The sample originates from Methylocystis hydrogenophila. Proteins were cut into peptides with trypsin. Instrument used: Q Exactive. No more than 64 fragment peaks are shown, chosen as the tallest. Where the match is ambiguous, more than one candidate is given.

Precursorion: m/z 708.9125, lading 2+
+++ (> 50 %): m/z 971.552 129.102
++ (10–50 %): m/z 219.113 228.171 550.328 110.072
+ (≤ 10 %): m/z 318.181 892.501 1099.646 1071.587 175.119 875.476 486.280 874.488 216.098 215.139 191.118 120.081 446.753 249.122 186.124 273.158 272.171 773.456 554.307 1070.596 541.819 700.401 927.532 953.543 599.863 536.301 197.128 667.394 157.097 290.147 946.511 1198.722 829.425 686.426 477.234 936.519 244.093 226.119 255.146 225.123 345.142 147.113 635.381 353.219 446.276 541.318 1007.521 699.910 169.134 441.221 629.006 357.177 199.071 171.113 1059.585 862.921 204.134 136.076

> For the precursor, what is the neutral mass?
A neutral mass of 1415.810 Da follows from (m/z − 1.00728) × 2.

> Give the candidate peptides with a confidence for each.
FAVKPTSSILTPR (confidence 99%)

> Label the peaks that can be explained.
175.119 is y1 | 272.171 is y2 | 686.426 is y6 | 773.456 is y7 | 971.552 is y9 | 486.280 is y9^2 | 1099.646 is y10 | 550.328 is y10^2 | 1198.722 is y11 | 599.863 is y11^2 | 635.381 is y12^2 | 219.113 is b2 | 318.181 is b3 | 446.276 is b4 | 255.146 is y2-17 | 953.543 is y9-18 | 541.318 is y10-18^2 | 541.819 is y10-17^2 | 191.118 is a2 | 699.910 is precursor-18^2 | 700.401 is precursor-17^2 | 171.113 is internal AV | 197.128 is internal LT-18 | 215.139 is internal LT | 228.171 is internal VK | 120.081 is F immonium

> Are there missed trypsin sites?
No.

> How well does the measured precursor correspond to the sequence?
Compared with the calculated m/z (708.9141), the error amounts to -2.3 ppm.

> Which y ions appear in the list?
y1, y2, y6, y7, y9, y10, y11 and y12.

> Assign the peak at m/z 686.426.
The ion y6 accounts for m/z 686.426: the last 6 residues (SILTPR), charge 1+.